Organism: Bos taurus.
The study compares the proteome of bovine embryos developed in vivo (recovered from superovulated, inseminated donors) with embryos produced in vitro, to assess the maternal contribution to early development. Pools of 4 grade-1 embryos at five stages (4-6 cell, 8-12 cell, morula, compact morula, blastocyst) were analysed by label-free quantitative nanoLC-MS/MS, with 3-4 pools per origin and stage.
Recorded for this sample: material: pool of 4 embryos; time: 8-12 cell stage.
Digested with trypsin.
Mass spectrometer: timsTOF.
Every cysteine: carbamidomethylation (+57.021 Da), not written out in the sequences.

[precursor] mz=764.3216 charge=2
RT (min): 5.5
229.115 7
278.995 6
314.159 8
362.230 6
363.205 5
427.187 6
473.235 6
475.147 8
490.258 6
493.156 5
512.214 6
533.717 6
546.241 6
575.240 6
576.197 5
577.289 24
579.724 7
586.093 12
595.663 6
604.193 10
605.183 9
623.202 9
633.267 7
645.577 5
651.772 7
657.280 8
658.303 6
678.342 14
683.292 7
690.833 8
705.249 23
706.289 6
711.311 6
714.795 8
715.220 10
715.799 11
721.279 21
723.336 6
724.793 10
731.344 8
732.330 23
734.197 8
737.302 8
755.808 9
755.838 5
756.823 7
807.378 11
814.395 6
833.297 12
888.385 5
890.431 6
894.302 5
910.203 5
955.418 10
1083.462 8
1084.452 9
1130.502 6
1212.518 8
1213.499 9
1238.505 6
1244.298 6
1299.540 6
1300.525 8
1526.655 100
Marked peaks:
490.258	y5
577.289	y6 +S
678.342	y7 +T
807.378	y8 +E
1083.462	y10 +EM[Oxidation]
1212.518	y11 +E
1299.540	y12 +S
714.795	y13²⁺ +E
229.115	b2 +VE
721.279	b6
473.235	y5-NH3
533.717	y10-NH3²⁺
706.289	y13-NH3²⁺
427.187	b4-H2O
732.330	p-CH4SO²⁺
755.808	p-NH3²⁺
Putative peptide: VESEEM[Oxidation]ETSQAGSK
P(correct): 0.99
Elemental formula: C59H98N16O29S
Calculated mass: 1526.6406 Da
Precursor error: -7.8 ppm
Bonds covered: 8 of 13
From protein: Heat shock 70 kDa protein 4 (HSPA4, E1BBY7)
Precursor neutral mass: 1526.629 Da
Order not shown by the fragments: E5-M6, Q10-K14